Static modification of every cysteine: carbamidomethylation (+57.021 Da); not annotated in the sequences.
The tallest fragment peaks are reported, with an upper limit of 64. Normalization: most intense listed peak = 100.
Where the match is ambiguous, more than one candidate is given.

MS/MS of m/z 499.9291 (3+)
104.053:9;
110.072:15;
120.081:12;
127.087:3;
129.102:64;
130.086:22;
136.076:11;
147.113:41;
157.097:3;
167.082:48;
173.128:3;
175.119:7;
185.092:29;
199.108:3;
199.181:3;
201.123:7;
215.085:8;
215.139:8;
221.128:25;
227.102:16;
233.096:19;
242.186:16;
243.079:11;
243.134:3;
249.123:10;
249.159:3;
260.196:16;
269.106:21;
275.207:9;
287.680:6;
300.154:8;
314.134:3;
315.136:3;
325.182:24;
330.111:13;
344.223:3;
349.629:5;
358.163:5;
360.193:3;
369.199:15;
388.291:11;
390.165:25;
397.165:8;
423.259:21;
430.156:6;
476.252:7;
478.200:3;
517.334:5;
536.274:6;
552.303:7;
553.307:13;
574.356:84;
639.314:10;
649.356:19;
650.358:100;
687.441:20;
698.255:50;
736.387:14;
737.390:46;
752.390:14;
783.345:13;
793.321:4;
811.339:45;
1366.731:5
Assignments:
y1 147.113
y2 275.207
y3 388.291
y4 517.334
y5 574.356
y5^2 287.680
y6 687.441
y6^2 344.223
y12 1366.731
b2 269.106
b3 397.165
b6 698.255
b6^2 349.629
b7 811.339
y1-H2O 129.102
y1-NH3 130.086
b7-H2O 793.321
a7 783.345
internal-IGE 300.154
internal-QEGD 430.156
imm(M) 104.053
imm(H) 110.072
Rank 1: MHQEGDLIGELKK [confident]
Elemental formula: C64H108N18O21S
Explained intensity: 42%
Cleavages seen: 10 of 12
Protein match: Glutaredoxin-related protein 5, mitochondrial (NEMVEDRAFT_v1g131043, A7STF1)
Position in protein: 86-98
Observed mass: 1496.765 Da

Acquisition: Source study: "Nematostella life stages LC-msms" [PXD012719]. The analysed material came from Nematostella vectensis. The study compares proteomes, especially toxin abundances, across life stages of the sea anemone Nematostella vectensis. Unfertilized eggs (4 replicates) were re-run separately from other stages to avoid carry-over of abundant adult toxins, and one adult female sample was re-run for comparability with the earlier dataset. The peptides come from proteins digested with trypsin. Measurements were performed with Q Exactive as the instrument. Fragments with a clear isotope pattern were recalculated as singly charged ions.